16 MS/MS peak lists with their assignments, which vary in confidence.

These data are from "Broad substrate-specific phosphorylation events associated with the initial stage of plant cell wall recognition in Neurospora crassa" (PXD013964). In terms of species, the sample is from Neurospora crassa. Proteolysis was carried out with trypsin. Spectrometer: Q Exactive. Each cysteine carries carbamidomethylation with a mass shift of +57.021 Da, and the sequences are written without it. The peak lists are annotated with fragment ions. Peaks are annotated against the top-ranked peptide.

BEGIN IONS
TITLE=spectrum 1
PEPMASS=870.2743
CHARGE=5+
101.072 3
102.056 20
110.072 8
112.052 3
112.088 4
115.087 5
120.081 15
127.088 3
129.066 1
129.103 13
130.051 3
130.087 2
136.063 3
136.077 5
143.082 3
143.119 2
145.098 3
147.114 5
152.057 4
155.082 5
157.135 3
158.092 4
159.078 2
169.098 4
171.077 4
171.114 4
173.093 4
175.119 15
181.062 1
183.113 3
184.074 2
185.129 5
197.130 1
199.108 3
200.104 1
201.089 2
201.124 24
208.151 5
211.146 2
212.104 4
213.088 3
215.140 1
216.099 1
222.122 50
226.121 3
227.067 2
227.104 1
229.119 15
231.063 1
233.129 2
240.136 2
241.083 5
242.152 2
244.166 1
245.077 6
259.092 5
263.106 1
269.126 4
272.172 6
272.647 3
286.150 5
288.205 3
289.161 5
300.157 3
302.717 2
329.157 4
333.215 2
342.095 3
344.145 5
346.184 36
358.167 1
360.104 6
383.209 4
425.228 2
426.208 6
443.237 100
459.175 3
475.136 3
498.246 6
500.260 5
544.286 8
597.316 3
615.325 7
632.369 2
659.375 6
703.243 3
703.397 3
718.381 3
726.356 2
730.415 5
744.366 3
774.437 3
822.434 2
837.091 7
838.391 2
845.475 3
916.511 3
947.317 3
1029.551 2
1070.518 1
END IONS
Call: unknown

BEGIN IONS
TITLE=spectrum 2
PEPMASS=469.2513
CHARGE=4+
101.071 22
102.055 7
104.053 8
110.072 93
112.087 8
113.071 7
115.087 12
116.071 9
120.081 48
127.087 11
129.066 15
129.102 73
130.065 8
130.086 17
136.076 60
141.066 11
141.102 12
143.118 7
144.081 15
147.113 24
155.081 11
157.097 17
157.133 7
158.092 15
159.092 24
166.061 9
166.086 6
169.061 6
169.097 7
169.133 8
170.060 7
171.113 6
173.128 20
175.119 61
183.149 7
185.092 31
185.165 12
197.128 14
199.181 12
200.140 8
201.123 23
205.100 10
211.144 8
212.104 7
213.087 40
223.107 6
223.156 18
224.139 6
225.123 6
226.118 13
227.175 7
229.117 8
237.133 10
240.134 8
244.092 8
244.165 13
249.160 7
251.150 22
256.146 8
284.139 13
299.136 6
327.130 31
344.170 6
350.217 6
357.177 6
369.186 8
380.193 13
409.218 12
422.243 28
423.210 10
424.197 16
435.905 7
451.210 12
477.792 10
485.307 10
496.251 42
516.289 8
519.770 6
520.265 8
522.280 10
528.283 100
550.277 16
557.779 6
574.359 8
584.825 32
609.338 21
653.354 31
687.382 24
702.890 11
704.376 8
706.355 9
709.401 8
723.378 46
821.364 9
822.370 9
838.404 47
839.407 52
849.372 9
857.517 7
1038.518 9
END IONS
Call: unassigned

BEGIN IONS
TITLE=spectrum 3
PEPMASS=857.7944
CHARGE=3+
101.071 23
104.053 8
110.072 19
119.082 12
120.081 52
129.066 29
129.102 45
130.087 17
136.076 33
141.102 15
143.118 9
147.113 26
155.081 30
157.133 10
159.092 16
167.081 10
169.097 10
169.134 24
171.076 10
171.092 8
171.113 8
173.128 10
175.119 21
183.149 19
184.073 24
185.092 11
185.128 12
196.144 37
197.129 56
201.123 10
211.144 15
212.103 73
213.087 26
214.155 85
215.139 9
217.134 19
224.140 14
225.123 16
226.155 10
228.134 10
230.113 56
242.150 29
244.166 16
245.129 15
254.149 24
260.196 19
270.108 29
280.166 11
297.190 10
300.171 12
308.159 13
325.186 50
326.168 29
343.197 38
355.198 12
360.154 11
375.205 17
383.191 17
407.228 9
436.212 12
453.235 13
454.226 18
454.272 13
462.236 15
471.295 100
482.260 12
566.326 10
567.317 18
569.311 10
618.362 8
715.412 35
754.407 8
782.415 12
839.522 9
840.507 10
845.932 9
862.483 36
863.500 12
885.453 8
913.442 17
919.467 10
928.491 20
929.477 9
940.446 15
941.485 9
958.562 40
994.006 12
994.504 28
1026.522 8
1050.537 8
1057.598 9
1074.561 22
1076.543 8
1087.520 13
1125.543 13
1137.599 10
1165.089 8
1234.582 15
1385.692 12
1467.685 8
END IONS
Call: unassigned

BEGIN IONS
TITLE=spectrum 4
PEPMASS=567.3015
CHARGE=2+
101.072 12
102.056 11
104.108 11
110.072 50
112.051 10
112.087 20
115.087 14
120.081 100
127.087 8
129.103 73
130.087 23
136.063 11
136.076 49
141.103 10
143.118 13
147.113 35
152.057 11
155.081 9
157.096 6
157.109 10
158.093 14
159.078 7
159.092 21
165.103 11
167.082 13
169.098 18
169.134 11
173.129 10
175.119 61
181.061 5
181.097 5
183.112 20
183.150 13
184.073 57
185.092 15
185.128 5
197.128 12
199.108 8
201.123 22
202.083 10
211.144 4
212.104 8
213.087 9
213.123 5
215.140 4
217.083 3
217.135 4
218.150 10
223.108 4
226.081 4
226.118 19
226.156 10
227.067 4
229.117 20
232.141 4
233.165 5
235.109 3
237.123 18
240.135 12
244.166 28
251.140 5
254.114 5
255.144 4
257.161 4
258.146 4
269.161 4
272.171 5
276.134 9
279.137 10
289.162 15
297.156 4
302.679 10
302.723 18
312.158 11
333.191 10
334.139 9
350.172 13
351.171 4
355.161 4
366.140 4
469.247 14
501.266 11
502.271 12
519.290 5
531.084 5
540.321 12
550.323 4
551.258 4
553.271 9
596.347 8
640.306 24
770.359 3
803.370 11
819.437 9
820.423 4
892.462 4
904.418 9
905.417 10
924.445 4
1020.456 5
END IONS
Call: none found

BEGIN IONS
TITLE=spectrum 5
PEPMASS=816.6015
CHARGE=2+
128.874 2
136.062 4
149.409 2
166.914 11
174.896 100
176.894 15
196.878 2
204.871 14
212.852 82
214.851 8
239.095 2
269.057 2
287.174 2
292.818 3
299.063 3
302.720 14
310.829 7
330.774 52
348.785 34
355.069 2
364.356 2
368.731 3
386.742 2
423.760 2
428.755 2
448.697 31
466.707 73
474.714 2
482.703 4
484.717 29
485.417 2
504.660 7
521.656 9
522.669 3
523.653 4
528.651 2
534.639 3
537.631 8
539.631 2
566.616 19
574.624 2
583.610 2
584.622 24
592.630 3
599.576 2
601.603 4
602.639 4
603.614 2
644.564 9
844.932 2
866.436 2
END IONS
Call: no peptide assigned

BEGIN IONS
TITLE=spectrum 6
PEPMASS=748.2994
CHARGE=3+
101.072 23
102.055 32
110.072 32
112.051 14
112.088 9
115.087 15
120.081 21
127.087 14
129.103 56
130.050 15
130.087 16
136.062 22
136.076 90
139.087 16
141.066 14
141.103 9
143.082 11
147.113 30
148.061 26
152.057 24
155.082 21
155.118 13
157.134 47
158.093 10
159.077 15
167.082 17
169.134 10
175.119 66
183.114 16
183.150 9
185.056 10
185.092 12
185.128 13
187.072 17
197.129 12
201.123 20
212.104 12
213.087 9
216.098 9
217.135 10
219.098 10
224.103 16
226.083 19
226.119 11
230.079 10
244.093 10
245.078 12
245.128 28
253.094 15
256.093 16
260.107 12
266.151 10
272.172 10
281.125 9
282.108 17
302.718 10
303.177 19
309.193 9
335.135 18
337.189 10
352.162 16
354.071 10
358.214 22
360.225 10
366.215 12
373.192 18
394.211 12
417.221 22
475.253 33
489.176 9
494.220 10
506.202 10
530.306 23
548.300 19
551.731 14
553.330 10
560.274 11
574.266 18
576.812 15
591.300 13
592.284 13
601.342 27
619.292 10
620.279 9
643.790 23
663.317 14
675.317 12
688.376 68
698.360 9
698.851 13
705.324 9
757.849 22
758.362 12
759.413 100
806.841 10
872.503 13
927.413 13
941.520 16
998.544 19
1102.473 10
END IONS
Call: unassigned

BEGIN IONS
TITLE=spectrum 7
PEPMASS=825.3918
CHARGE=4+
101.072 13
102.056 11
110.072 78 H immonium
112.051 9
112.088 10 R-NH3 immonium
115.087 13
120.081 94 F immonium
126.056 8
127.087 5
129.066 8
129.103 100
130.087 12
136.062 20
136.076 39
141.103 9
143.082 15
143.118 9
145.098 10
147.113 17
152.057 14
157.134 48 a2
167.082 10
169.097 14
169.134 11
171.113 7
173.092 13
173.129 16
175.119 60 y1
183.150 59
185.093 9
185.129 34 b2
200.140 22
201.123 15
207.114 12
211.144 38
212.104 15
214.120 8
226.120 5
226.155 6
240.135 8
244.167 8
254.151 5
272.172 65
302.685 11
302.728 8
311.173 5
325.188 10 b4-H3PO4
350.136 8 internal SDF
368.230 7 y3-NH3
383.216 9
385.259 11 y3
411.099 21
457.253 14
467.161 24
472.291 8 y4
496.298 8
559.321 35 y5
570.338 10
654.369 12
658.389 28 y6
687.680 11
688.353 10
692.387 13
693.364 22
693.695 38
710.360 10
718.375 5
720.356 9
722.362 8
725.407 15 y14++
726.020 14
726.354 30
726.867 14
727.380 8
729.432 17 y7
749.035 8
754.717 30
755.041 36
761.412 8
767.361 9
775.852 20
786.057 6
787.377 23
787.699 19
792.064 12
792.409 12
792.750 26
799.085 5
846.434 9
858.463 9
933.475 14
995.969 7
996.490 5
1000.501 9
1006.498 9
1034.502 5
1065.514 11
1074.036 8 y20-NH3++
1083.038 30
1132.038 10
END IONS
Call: ALAS(ph)PTSSRPSPSDFMHHTASPNLAVSSPLR
Certainty: 50%
Not ruled out: ALASPTSSRPS(ph)PSDFMHHTASPNLAVSSPLR, probability 20%

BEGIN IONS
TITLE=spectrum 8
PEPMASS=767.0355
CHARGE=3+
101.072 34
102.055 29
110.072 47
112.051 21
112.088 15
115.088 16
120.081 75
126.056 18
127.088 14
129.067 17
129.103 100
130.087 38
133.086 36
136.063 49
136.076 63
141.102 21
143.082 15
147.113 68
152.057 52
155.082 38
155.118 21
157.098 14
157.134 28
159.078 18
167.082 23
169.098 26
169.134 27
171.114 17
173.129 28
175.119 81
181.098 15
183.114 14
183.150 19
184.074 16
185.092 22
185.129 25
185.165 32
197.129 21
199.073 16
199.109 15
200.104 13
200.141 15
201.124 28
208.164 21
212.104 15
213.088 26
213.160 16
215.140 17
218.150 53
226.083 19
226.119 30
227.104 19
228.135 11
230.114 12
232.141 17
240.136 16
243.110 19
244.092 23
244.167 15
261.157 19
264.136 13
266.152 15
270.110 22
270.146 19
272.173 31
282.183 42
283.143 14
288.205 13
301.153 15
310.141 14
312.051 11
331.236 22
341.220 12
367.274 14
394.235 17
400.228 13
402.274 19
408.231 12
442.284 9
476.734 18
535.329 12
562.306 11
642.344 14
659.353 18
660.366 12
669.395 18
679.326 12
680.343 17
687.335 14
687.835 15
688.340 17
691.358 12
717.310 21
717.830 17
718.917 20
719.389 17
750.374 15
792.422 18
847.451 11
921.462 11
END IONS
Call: not identified

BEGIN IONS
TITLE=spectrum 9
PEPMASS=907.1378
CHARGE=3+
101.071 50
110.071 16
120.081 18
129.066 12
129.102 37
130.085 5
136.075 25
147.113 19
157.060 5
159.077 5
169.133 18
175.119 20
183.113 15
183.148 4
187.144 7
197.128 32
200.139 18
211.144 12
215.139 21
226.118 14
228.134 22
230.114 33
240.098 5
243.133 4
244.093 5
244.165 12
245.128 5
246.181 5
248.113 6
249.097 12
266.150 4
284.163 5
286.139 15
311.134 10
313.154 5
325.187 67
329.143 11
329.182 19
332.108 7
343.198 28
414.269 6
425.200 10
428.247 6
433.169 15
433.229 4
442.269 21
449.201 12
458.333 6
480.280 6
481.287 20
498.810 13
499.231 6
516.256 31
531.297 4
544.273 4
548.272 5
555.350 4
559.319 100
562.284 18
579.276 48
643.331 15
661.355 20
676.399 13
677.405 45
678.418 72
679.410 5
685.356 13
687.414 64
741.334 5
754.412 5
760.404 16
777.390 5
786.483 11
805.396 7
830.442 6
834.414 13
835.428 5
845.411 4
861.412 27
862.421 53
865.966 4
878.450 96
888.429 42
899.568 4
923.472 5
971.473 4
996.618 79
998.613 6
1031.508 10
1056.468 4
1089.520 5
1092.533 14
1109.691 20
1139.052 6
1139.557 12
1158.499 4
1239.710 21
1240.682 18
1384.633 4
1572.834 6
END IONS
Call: unknown

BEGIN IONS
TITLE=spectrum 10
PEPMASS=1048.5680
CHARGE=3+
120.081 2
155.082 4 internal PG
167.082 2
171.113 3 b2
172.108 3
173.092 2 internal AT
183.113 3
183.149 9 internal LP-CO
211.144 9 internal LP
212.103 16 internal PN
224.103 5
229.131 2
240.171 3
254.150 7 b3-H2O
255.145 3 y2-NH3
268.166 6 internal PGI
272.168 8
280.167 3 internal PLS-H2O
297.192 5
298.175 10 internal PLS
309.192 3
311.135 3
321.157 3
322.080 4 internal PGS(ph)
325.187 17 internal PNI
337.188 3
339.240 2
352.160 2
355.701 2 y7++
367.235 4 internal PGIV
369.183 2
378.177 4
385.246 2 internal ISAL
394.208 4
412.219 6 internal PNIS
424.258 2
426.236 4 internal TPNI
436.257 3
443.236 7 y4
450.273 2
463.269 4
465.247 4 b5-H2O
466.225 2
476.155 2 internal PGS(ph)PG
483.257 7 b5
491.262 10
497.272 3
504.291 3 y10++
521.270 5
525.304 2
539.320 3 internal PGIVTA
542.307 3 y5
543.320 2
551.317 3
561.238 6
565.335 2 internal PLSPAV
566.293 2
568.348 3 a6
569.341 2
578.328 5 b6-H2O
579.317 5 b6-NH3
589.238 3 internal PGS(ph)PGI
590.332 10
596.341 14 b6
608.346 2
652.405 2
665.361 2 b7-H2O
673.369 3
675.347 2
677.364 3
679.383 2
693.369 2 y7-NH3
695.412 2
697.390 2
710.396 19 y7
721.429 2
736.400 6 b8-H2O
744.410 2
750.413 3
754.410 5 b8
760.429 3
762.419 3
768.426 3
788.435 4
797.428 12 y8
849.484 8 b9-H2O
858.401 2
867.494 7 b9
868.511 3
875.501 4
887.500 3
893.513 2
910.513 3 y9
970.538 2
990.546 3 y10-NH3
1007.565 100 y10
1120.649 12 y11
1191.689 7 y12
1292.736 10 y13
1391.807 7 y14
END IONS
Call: VATPNISALPLSPGS(ph)PGIVTAIPLSPAVGNPR
Certainty: 50%
Not ruled out: VATPNISALPLS(ph)PGSPGIVTAIPLSPAVGNPR, probability 45%
Protein: Uncharacterized protein (NCU07192, Q1K5V2)

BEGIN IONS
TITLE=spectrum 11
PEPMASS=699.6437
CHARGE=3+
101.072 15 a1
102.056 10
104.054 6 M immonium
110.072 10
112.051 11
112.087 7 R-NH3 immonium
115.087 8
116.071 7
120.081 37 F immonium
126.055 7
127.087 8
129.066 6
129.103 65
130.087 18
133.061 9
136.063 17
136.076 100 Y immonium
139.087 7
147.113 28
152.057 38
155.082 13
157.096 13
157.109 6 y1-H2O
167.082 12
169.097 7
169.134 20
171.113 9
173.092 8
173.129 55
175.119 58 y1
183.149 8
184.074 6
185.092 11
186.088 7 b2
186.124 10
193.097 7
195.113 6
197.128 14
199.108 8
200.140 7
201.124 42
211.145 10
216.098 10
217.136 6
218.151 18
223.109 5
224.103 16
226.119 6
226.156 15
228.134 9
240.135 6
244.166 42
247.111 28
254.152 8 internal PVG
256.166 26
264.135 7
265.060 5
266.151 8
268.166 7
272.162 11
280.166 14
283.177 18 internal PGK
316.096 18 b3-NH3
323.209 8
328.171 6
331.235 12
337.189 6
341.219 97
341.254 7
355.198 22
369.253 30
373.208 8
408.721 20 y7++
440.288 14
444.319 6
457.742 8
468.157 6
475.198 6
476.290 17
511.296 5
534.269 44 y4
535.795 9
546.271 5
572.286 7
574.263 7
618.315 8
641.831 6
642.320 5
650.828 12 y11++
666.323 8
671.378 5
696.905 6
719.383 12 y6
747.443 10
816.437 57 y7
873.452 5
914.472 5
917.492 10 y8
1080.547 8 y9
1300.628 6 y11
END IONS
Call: QGM(ox)TS(ph)PVGYYTPGKPFDR
Certainty: 75%
Not ruled out: QGM(ox)T(ph)SPVGYYTPGKPFDR, probability 15%
Protein: RNA binding protein (NCU00556, Q7SF93)

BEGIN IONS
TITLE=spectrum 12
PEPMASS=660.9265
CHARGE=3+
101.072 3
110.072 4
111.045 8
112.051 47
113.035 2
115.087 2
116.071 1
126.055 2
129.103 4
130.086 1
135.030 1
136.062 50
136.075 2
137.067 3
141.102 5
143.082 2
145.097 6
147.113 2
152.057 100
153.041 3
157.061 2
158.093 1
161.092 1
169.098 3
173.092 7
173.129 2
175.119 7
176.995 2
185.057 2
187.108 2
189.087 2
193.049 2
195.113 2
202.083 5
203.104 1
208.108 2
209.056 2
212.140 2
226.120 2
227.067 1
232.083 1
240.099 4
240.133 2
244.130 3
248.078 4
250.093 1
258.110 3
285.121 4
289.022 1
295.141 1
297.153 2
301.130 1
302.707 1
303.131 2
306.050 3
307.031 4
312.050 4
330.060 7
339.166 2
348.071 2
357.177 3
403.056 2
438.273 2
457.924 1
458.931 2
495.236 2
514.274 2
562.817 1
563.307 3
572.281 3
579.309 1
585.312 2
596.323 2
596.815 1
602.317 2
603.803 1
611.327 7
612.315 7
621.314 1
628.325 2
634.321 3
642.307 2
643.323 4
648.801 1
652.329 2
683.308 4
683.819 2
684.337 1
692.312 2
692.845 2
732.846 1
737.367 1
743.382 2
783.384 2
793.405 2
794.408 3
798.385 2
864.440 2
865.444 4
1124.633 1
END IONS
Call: unassigned

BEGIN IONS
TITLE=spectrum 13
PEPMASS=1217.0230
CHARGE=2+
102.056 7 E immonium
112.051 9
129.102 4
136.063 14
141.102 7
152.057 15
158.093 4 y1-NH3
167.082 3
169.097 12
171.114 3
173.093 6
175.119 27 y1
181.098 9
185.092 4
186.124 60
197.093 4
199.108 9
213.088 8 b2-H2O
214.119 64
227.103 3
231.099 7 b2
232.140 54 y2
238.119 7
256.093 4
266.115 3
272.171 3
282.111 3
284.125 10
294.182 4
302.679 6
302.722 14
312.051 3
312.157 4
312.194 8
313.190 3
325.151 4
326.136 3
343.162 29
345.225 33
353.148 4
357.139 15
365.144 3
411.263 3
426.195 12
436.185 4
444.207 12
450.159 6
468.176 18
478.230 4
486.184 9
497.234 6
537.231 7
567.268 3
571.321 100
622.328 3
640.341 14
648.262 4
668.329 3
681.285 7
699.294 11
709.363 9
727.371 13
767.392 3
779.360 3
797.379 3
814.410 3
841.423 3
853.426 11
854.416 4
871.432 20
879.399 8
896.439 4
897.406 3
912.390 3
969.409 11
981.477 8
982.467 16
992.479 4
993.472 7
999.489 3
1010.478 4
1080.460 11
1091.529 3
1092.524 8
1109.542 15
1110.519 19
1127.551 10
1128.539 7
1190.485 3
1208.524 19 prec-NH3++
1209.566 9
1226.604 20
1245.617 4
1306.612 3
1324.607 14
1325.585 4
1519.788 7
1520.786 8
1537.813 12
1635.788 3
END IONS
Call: TES(ph)EETATFGSHAKSSRAEDGR
Certainty: 20%
Not ruled out: AKM(ox)LY(ph)TFEAGGEGELS(ph)VLEGR, probability 15%

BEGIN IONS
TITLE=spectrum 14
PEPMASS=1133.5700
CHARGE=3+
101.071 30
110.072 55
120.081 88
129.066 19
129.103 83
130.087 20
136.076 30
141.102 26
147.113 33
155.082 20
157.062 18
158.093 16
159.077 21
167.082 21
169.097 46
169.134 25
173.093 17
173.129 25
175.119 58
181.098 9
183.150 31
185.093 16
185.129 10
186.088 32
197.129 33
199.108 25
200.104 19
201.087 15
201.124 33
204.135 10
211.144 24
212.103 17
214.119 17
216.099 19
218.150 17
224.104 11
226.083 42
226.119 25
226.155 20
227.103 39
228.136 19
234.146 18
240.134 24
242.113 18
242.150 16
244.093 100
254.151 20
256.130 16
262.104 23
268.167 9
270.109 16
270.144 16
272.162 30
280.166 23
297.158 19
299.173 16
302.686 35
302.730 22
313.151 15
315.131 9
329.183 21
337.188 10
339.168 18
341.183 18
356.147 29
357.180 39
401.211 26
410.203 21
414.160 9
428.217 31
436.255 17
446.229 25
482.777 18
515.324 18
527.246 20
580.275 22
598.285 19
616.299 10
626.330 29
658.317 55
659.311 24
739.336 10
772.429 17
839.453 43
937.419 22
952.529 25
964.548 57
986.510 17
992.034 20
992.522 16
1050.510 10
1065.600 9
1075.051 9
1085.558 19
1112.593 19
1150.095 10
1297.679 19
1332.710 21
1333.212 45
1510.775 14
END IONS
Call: no confident match

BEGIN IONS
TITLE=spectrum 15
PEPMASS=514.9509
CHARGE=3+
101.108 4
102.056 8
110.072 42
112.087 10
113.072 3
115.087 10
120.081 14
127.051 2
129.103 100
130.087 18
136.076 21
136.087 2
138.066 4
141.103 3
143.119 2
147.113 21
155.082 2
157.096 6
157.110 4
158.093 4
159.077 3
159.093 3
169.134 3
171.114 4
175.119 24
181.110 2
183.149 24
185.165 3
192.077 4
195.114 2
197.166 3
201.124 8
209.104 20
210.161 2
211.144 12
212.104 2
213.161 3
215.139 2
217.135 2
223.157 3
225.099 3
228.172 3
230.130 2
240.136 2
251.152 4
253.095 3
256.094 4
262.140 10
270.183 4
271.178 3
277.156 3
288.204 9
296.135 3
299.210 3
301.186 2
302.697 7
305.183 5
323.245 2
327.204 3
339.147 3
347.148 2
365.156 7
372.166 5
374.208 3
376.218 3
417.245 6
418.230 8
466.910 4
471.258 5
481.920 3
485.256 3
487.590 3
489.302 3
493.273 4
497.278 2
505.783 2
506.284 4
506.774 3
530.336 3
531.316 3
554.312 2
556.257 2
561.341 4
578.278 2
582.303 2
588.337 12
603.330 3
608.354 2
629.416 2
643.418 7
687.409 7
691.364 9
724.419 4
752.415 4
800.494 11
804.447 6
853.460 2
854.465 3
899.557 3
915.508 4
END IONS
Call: none found

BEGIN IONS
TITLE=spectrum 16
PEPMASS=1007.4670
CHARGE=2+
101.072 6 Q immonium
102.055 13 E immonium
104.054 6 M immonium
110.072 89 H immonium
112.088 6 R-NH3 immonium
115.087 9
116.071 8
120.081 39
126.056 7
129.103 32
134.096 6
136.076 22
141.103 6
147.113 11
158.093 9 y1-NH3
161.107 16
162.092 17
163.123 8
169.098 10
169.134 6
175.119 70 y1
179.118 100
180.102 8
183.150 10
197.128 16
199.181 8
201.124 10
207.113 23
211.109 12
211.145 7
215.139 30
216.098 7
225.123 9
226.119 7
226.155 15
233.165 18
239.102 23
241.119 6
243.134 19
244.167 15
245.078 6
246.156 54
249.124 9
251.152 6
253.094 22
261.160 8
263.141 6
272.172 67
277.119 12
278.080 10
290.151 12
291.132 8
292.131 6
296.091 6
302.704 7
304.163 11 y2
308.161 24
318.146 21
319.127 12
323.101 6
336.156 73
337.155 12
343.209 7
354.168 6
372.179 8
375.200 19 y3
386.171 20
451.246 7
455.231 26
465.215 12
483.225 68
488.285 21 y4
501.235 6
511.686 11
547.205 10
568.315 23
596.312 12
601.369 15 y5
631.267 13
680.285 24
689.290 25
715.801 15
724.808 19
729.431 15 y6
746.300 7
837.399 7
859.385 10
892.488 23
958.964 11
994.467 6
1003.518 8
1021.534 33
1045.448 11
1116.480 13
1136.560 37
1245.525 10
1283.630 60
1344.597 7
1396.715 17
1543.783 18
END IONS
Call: LKHNMT(ph)S(ph)AIEQLIAER
Certainty: 75%
Not ruled out: n/a